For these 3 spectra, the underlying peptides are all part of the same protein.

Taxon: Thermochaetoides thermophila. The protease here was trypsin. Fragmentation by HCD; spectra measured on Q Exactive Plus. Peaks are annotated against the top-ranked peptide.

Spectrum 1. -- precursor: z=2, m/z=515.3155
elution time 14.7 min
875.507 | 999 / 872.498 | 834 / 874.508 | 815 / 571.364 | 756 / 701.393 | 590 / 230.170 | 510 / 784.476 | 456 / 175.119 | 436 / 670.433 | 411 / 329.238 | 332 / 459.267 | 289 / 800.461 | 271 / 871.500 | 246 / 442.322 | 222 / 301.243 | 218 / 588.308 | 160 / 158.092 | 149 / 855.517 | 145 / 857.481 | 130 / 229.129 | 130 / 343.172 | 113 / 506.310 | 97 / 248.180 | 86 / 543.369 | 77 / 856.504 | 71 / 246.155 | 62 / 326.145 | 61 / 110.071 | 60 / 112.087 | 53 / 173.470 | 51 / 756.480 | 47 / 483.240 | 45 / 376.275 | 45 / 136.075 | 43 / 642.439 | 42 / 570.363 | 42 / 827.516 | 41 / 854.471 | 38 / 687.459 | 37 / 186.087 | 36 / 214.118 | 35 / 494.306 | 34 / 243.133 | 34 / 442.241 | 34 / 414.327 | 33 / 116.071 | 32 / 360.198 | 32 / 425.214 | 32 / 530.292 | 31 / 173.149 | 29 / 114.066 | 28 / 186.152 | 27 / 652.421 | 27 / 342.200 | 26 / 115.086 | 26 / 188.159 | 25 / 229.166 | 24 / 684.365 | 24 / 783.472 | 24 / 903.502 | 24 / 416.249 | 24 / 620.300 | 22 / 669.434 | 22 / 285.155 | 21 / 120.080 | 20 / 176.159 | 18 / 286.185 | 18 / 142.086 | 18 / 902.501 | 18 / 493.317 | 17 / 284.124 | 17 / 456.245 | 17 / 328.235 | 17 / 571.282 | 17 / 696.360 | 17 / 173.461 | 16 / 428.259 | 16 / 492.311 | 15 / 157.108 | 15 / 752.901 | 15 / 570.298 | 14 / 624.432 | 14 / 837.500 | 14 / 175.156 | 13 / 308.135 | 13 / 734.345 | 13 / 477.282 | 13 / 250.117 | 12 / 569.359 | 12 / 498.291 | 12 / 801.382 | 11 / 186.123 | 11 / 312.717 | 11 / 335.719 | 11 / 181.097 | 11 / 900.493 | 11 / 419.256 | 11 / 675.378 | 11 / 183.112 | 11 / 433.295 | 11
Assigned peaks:
112.09 → imm R-NH3
157.11 → y1-H2O
158.09 → y1-NH3
175.12 → y1
186.09 → int(NA)
186.12 → int(VN-CO)
214.12 → int(VN)
229.13 → y2-NH3
230.17 → intact tag
243.13 → int(IE)
246.16 → y2
285.16 → int(VNA)
301.24 → a1
329.24 → b1
342.20 → int(IEV)
343.17 → y3-NH3
360.20 → y3
414.33 → a2
442.24 → y4-NH3
442.32 → b2
456.25 → int(IEVN)
459.27 → y4
506.31 → precursor-H2O^2
543.37 → a3
570.30 → y5-H2O
571.28 → y5-NH3
571.36 → b3
588.31 → y5
642.44 → a4
652.42 → b4-H2O
670.43 → b4
684.37 → y6-NH3
701.39 → y6
756.48 → a5
784.48 → b5
827.52 → a6
837.50 → b6-H2O
855.52 → b6
Peptide candidates:
* [+229.1629]-VIEVNAR (firm, 99%)

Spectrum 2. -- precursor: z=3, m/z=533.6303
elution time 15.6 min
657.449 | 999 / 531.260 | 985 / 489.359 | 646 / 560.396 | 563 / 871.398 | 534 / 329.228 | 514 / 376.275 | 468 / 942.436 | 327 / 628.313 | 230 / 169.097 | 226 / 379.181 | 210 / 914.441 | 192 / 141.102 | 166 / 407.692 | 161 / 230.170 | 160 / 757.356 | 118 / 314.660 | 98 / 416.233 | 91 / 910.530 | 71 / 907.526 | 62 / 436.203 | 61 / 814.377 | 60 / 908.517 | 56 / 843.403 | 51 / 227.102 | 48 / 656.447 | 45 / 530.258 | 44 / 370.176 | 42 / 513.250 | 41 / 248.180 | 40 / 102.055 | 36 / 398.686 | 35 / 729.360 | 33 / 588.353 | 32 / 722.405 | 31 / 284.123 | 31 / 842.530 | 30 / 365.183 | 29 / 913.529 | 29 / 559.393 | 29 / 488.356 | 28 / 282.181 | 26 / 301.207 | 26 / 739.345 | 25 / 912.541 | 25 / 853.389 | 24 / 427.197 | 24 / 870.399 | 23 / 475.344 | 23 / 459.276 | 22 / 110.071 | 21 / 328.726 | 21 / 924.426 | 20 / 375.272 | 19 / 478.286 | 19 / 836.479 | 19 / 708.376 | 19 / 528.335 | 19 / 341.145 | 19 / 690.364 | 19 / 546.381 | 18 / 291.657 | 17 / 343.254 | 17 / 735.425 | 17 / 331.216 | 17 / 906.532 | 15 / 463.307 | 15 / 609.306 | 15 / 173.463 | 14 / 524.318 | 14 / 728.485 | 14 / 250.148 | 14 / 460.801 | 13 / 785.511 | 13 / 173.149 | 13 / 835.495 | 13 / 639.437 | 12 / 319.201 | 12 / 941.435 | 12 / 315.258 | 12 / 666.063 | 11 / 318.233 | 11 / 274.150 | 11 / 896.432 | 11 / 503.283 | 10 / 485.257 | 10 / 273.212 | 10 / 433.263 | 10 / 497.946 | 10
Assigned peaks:
102.06 → imm E
141.10 → int(AP-CO)
169.10 → int(AP)
227.10 → int(PE)
230.17 → intact tag
273.21 → a1
282.18 → int(PAL)
284.12 → int(PEG)
301.21 → b1
329.23 → y4^2
341.15 → int(PEGG)
376.28 → y1
416.23 → b2
489.36 → y2
513.25 → b3-H2O
531.26 → b3
560.40 → y3
628.31 → b4
639.44 → y4-H2O
657.45 → y4
728.49 → y5
729.36 → a5
739.35 → b5-H2O
757.36 → b5
785.51 → y6
814.38 → b6
842.53 → y7
843.40 → a7
853.39 → b7-H2O
871.40 → b7
914.44 → a8
924.43 → b8-H2O
942.44 → b8
Peptide candidates:
* [+229.1629]-ADDPEGGAPALK[+229.1629] (firm, 99%)

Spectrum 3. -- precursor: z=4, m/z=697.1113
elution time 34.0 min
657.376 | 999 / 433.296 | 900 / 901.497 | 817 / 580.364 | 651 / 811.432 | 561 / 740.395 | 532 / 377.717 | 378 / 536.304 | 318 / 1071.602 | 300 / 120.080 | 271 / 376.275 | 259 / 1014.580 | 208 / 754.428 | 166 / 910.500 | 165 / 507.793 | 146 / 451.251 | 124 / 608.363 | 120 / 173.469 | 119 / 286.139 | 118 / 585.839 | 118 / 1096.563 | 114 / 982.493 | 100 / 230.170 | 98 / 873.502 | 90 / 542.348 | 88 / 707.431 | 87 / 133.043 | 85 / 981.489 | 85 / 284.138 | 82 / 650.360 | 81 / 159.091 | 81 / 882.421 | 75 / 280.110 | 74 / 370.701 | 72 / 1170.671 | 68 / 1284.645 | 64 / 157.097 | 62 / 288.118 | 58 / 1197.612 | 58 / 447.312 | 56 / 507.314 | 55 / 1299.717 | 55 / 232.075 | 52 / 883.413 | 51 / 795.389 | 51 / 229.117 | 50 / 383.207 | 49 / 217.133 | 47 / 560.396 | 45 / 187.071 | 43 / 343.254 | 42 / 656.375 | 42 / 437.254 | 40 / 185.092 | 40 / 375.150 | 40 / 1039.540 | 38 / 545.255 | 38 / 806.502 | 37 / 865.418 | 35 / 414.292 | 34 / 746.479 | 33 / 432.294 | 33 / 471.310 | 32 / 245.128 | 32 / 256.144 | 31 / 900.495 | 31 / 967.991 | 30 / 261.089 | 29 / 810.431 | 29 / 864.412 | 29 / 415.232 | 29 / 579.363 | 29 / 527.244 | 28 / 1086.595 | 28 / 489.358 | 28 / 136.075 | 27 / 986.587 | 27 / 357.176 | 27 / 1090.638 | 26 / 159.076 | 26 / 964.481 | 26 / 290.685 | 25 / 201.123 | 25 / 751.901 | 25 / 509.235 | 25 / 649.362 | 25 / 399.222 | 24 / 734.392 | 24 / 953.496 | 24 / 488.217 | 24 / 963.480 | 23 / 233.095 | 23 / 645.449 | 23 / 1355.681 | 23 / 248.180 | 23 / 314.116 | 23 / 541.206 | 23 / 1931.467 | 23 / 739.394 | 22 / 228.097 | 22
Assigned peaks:
120.08 → imm F
133.04 → imm C(cam)
157.10 → int(GV)
159.08 → int(AS)
187.07 → int(AD)
201.12 → int(VE-CO)
217.13 → int(PF-CO)
229.12 → int(VE)
230.17 → intact tag
232.08 → int(AC[+57.0215])
233.10 → int(EM-CO)
245.13 → int(PF)
261.09 → int(EM)
286.14 → int(GVE)
288.12 → int(TGE)
290.69 → y3^2
343.25 → b1
357.18 → int(GEVA)
370.70 → y4^2
375.15 → int(STGE)
376.28 → y1
399.22 → int(LGVE)
414.29 → b2
415.23 → int(PFLG)
433.30 → y2
471.31 → b3
542.35 → b4
580.36 → y3
657.38 → b5
740.40 → y4
754.43 → b6
811.43 → y5
873.50 → a7
901.50 → b7
910.50 → y6
986.59 → a8
1014.58 → b8
1039.54 → y7
1071.60 → b9
1096.56 → y8
1170.67 → b10
1197.61 → y9
1284.65 → y10
1299.72 → b11
1355.68 → y11
Peptide candidates:
* [+229.1629]-LAGADPFLGVEMASTGEVAC[+57.0215]FGK[+229.1629] (firm, 99%)

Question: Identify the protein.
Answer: Carbamoyl phosphate synthase arginine-specific large chain, mitochondrial (CTHT_0009410, G0S0B3, Chaetomium thermophilum).

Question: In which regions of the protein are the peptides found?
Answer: VIEVNAR (378-384), ADDPEGGAPALK (1054-1065), LAGADPFLGVEMASTGEVACFGK (1127-1149).

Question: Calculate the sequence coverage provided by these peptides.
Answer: 3% of the sequence (42 out of 1314 residues).